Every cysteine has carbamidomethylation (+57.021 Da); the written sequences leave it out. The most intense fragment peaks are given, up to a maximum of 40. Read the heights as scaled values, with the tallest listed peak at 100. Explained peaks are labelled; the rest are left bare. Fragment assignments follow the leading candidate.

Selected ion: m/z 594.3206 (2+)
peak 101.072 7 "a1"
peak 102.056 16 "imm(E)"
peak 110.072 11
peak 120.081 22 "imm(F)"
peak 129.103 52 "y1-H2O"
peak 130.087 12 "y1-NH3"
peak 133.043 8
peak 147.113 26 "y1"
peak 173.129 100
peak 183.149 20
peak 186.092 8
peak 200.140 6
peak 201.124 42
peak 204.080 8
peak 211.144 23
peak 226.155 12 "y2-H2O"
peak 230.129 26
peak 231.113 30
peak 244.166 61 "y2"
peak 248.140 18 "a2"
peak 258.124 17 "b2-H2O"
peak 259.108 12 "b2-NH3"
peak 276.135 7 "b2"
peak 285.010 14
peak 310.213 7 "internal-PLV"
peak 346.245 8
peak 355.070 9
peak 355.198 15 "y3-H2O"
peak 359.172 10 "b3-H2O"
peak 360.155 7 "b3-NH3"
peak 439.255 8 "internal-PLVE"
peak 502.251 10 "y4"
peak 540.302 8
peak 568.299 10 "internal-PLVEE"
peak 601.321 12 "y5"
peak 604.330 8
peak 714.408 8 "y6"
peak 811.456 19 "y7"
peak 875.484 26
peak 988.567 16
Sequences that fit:
* QFTPLVEEPK: very high, 99%
Mods: none
Error: +2.7 ppm
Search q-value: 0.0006
Taxon: Equus caballus
Measured neutral mass: 1186.627 Da

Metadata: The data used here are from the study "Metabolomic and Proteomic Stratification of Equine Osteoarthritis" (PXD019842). Biological source: Equus caballus. Recorded for this sample: material: synovial fluid; extract: native (no depletion). Proteolysis was carried out with trypsin. Data were collected on Q Exactive.